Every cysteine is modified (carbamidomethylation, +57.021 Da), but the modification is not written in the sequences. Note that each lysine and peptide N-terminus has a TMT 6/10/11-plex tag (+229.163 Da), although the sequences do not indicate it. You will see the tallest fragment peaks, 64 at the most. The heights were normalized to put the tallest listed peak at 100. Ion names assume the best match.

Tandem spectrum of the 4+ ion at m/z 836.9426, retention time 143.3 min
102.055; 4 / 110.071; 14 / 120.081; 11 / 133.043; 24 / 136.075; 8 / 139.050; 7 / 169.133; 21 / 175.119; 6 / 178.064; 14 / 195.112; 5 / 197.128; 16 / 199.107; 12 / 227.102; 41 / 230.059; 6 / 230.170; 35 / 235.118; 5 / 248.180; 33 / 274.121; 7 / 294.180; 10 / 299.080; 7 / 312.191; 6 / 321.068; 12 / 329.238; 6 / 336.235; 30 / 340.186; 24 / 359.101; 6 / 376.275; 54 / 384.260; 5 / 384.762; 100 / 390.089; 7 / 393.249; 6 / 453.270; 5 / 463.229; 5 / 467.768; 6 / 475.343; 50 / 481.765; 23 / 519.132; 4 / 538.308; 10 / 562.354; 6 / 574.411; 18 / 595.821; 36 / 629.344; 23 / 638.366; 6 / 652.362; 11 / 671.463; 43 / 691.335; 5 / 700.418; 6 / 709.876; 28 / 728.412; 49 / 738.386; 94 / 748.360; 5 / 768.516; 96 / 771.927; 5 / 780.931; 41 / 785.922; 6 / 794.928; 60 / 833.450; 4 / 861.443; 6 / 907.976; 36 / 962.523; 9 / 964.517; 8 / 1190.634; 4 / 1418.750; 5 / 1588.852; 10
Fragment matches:
376.275: y1
475.343: y2
574.411: y3
671.463: y4
336.235: y4++
768.516: y5
384.762: y5++
329.238: b1
629.344: b4
728.412: b5
962.523: b7
481.765: b7++
538.308: b8++
1190.634: b9
595.821: b9++
652.362: b10++
1418.750: b11
709.876: b11++
738.386: b12++
1588.852: b13
794.928: b13++
907.976: b15++
964.517: b16++
785.922: b13-H2O++
700.418: a5
169.133: internal VP-CO
195.112: internal PP
197.128: internal VP
199.107: internal PE-CO
227.102: internal PE
235.118: internal PH
274.121: internal IC
294.180: internal PPV
321.068: internal CC
340.186: internal LPE
393.249: internal PPVV
453.270: internal LPEI
463.229: internal EVPH
691.335: internal PHLDLD
102.055: Imm-E
110.071: Imm-H
133.043: Imm-C(cam)
230.170: tag ion
ID: VNGEVPHLDLDGLPEIICCSEPPVVK - 0.99
Modified residues: only the fixed ones
Chemical formula: C142[13C]8H244N34[15N]2O45S2
Calculated monoisotopic mass: 3343.7562 Da
Error: -4.4 ppm
Explained intensity: 84%
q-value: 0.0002
Source protein: Band 4.1-like protein 2 (Epb41l2, O70318)
Residues: 832-857
Taxon: Mus musculus
Observed mass: 3343.741 Da

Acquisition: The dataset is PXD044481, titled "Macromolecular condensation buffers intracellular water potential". Sample origin: Mus musculus. The sample: material: primary lung fibroblasts; tmt channels: control, hypoosmotic, hyperosmotic, low temperature, high temperature (duplicates) mixed in one run. Enzymatic digestion was performed using trypsin. Instrument: Q Exactive; fragmentation: HCD.